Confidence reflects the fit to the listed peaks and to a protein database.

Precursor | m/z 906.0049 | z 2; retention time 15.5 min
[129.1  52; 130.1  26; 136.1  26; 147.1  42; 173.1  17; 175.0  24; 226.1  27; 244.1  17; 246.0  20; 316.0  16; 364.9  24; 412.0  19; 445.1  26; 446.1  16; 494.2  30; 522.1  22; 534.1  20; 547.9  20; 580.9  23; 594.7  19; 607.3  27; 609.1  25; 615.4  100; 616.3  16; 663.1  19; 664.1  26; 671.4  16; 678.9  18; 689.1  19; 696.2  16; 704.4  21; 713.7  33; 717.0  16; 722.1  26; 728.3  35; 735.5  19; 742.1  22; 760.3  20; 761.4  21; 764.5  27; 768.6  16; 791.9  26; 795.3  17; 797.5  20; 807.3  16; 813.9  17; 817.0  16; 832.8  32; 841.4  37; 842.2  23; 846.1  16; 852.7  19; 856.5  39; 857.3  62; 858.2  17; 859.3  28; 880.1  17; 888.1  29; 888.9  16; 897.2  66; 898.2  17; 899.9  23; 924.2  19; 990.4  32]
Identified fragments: 147.1 = y_1 +K | 412.0 = y_3 +HK | 859.3 = y_7 | 990.4 = y_8 +M | 713.7 = y_12^2 | 813.9 = y_14^2 +VT | 522.1 = b_5 | 609.1 = b_6 +S | 722.1 = b_7 +L | 615.4 = b_11^2 | 832.8 = b_15^2 | 728.3 = y_6-17 | 841.4 = y_7-18 | 494.2 = a_5 | 897.2 = precursor-18^2
What it could be:
#1 LAVTHSLVMNYGLHKK | confident
Error: +1.6 ppm
Matched intensity: 33%
Bonds covered: 10 of 15
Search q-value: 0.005
Species: Drosophila melanogaster
Measured neutral mass: 1809.995 Da
Residues the ladder does not order: L1-A2, V3-T4, N10-Y11, G12-L13, H14-K15

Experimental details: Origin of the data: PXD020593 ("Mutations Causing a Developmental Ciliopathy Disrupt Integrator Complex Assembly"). Species in the dataset: Drosophila melanogaster and Homo sapiens. The sample: strain: S2. Proteins were digested with trypsin. For these measurements the instrument was Orbitrap Fusion. Fragment tolerance: 0.5 m/z.